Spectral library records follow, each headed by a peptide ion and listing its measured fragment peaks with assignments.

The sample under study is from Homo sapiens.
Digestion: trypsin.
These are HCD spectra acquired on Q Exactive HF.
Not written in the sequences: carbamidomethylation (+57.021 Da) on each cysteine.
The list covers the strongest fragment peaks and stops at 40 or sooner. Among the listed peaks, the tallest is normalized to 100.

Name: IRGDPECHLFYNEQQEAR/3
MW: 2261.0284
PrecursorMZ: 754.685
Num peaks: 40
133.043 5 imm C(cam)
175.120 11 y1
178.053 5
246.157 19 y2
298.098 6 internal CH
414.688 6 b7²⁺
437.712 18
442.242 74 b4
469.221 50
483.218 89 b8²⁺
503.259 7 y4
524.193 5 internal PECH
525.762 25
539.760 60 b9²⁺
599.296 14
613.295 28 b10²⁺
631.318 15 y5
637.272 5
668.339 29 b6
694.824 6 b11²⁺
717.839 7 y11²⁺
737.359 16
749.009 10 precursor-NH3³⁺
752.346 7
760.361 14 y6
780.329 6
800.372 6 a7
816.370 7 b13²⁺
828.370 59 b7
851.371 5
857.378 5 y7-NH3
874.404 43 y7
910.911 13 y14²⁺
937.428 5 a8
965.429 24 b8
1020.437 5 y8-NH3
1037.468 63 y8
1167.499 5
1184.537 100 y9
1297.623 27 y10
Confidence: 99%